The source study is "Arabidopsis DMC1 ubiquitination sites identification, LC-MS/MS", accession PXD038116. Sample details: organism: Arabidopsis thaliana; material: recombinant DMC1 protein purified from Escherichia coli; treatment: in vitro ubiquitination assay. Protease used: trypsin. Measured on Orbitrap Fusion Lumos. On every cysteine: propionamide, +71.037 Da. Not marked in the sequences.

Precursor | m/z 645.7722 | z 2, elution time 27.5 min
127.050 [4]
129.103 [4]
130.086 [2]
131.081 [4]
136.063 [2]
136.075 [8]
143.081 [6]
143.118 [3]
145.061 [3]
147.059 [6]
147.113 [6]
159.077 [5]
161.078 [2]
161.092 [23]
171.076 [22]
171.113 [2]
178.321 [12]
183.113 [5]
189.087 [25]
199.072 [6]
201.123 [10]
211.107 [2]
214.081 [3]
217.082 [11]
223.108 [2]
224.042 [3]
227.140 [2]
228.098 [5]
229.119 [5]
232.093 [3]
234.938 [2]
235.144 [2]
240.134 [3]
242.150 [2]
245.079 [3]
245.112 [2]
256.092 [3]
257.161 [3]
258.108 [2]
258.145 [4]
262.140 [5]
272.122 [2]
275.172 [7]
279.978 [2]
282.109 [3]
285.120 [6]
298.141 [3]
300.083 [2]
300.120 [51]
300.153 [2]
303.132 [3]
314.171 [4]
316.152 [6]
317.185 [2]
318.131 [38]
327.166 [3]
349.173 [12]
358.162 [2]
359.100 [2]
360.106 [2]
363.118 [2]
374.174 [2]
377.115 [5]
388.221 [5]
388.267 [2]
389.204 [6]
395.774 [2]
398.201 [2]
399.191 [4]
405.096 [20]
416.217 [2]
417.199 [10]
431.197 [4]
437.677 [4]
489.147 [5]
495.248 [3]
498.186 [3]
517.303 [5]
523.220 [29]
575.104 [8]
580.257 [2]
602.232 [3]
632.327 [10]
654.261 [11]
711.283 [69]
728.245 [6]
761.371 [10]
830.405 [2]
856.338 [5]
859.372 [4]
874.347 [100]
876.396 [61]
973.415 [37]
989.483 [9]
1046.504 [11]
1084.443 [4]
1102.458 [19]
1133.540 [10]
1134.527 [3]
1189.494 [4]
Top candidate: TSEVYGMCSDK - 0.99
Formula: C52H83N13O21S2
Calculated mass: 1289.5268 Da
Neutral mass: 1289.530 Da
Residues the ladder does not order: none
Labelled peaks: y1 +K (147.113) | y2 +D (262.140) | y3 +S (349.173) | y4 +C (523.220) | y5 +M (654.261) | y6 +G (711.283) | y7 +Y (874.347) | y7^2 (437.677) | y8 +V (973.415) | y9 +E (1102.458) | y10 +S (1189.494) | b2 +TS (189.087) | b3 +E (318.131) | b4 +V (417.199) | y1-H2O (129.103) | y1-NH3 (130.086) | y2-NH3 (245.112) | y7-H2O (856.338) | y9-H2O (1084.443) | b2-H2O (171.076) | b3-H2O (300.120) | b4-H2O (399.191) | a2 (161.092) | a4 (389.204) | internal SE-H2O (199.072) | internal EV-CO (201.123) | internal EV-H2O (211.107) | internal SE (217.082) | internal EV (229.119) | internal SEV-H2O (298.141) | internal SEV (316.152) | internal GMC (363.118) | internal CSD (377.115) | imm Y (136.075)